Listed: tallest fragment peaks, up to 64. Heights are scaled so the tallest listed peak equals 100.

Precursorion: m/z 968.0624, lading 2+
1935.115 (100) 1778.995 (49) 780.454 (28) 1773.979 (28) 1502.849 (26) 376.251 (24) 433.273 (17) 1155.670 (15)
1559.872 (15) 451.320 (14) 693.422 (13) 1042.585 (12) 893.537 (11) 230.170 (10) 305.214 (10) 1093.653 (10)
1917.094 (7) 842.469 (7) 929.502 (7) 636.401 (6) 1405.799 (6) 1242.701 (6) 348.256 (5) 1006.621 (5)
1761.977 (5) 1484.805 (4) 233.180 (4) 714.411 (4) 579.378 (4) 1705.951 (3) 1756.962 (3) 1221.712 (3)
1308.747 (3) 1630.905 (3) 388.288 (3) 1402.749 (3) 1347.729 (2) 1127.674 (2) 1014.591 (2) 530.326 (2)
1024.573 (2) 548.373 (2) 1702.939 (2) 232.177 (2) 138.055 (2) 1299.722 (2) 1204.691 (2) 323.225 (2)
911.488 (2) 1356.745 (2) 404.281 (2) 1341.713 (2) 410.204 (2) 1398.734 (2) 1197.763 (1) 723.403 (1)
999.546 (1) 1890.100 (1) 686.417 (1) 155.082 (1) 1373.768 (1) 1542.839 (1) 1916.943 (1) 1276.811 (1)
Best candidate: (tmtpro)-AGPPSQSLISGGQK(tmtpro)
Estimated confidence: 99%
Modifications: a TMTpro tag on the N-terminus and a TMTpro tag on K14
Chemical formula: C72[13C]14H145N19[15N]4O26
Backbone bonds with an ion: 13 of 13
Protein's organism: Python bivittatus
Measured neutral mass: 1934.110 Da
Fragment ions:
prec+ 1935.115
y5+ 780.454
y12+ 1502.849
b1+ 376.251
b2+ 433.273
b9+ 1155.670
y13+ 1559.872
y1+ 451.320
y4+ 693.422
b8+ 1042.585
y6+ 893.537
intact tag 305.214
y8+ 1093.653
b6+ 842.469
b7+ 929.502
y3+ 636.401
y11+ 1405.799
b10+ 1242.701
a1+ 348.256
y7+ 1006.621
b13+ 1484.805
b5+ 714.411
y2+ 579.378
y9+ 1221.712
y10+ 1308.747
a9+ 1127.674
a8+ 1014.591
b3+ 530.326
b8-H2O+ 1024.573
b11+ 1299.722
y9-NH3+ 1204.691
b7-H2O+ 911.488
b12+ 1356.745
internal-PPSQ 410.204
a5+ 686.417
internal-GP 155.082
y13-NH3+ 1542.839

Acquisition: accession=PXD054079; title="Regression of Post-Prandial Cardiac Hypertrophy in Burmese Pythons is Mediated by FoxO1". Biological source: Python bivittatus. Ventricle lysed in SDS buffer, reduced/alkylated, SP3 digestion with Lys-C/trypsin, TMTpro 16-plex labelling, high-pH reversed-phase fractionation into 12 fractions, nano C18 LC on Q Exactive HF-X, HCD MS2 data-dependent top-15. Experimental condition: material: heart ventricle tissue; mixed: pooled feeding timepoints (TMT multiplex). The digestion used trypsin. Instrument for these spectra: Q Exactive HF-X. These are deconvoluted peaks, so an ion of higher charge, the precursor included, can appear at its 1+ m/z.